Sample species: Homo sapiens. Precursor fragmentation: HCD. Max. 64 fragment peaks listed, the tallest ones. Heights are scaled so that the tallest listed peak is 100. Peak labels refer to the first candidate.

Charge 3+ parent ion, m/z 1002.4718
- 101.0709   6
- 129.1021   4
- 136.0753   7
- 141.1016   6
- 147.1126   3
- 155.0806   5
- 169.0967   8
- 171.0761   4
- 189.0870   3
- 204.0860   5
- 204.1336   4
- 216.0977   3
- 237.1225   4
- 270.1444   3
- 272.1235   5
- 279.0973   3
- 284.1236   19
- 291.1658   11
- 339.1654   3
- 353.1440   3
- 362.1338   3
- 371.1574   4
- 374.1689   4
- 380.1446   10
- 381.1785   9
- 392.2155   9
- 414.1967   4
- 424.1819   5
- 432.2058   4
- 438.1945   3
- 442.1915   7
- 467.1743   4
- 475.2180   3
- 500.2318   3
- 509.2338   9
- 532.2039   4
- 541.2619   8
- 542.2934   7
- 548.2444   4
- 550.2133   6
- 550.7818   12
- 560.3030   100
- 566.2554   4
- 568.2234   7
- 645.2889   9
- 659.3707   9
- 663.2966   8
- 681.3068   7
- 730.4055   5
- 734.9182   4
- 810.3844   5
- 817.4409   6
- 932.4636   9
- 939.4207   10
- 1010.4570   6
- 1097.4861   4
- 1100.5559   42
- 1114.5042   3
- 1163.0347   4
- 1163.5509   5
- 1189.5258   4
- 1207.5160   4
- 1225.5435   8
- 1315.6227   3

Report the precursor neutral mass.
Subtract 1.00728 from the m/z and multiply the result by 3: 3004.394 Da.

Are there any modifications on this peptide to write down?
Modifications to report: none.

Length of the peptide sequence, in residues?
Residues: 31.

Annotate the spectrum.
147.11 [y1+], 204.13 [y2+], 291.17 [y3+], 392.22 [y4+], 560.30 [y6+], 659.37 [y7+], 730.41 [y8+], 817.44 [y9+], 932.46 [y10+], 1100.56 [y12+], 550.78 [y12++], 189.09 [b2+], 568.22 [b5+], 681.31 [b6+], 1189.53 [b12+], 129.10 [y1-H2O+], 542.29 [y6-H2O+], 171.08 [b2-H2O+], 272.12 [b3-H2O+], 550.21 [b5-H2O+], 663.30 [b6-H2O+], 141.10 [int(PA-CO)], 155.08 [int(PG)], 169.10 [int(PA)], 216.10 [int(SQ)], 270.14 [int(PAT)], 279.10 [int(YD)], 284.12 [int(GPE)], 362.13 [int(TYD-H2O)], 371.16 [int(PADS)], 374.17 [int(PFE)], 380.14 [int(TYD)], 381.18 [int(PGPE)], 414.20 [int(PATSG)], 438.19 [int(PGPEG)], 442.19 [int(PADSA)], 467.17 [int(STYD)], 509.23 [int(PGPEGA)], 541.26 [int(PADSAV)], 101.07 [imm. Q], 136.08 [imm. Y]

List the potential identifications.
TSTYDLPGPEGAGPFEASQPADSAVPATSGK (prob. 99%)